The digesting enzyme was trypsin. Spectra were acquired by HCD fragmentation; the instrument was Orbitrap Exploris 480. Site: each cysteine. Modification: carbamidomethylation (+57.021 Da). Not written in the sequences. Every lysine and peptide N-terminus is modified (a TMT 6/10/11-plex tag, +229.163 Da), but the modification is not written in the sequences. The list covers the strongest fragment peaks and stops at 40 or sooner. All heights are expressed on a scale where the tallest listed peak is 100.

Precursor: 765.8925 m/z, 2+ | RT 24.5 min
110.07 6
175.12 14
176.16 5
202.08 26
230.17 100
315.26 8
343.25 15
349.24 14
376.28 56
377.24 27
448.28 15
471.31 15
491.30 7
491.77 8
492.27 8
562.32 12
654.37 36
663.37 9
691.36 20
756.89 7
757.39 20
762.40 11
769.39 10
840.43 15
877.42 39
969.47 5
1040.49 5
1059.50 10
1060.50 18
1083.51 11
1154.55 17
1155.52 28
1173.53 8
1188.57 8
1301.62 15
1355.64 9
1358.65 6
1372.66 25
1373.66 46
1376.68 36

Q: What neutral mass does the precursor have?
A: Taking the proton mass 1.00728 off the m/z and then multiplying by 2 gives 1529.770 Da.

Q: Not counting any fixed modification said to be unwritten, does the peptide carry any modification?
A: None.

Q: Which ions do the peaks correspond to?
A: 230.17 tag ion | 349.24 a1 | 376.28 y1 | 377.24 b1 | 448.28 b2 | 491.30 y2 | 562.32 b3 | 654.37 y3 | 663.37 a4 | 691.36 b4 | 756.89 p-H2O^2 | 757.39 p-NH3^2 | 762.40 b5 | 769.39 y4 | 840.43 y5 | 877.42 b6 | 969.47 y6 | 1040.49 b7 | 1083.51 y7 | 1154.55 y8 | 1155.52 b8

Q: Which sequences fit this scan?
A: FANEADYDK 99%